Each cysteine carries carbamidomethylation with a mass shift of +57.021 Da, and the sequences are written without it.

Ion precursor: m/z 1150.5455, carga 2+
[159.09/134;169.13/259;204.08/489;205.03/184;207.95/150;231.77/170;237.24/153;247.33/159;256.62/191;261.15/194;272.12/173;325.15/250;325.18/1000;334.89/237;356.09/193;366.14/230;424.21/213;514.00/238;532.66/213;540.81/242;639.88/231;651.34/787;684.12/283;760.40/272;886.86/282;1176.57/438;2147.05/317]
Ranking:
1) [Formyl]-AQPVQVAEGSEPDGFWEALGGK, possible
Observed mass: 2299.076 Da
Peak identities: [(261.15, "y3"), (760.40, "y7"), (1176.57, "y11"), (325.15, "b3"), (424.21, "b4"), (651.34, "b6"), (325.18, "internal-QPV"), (159.09, "imm(W)")]

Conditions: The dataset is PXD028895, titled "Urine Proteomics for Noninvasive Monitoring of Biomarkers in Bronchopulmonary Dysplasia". Source species: Homo sapiens. Experimental condition: material: urine; time: within 72 hours of birth; extract: MStern Blotting tryptic digest. The protease used was trypsin. Spectra were acquired by HCD fragmentation; the instrument was Q Exactive.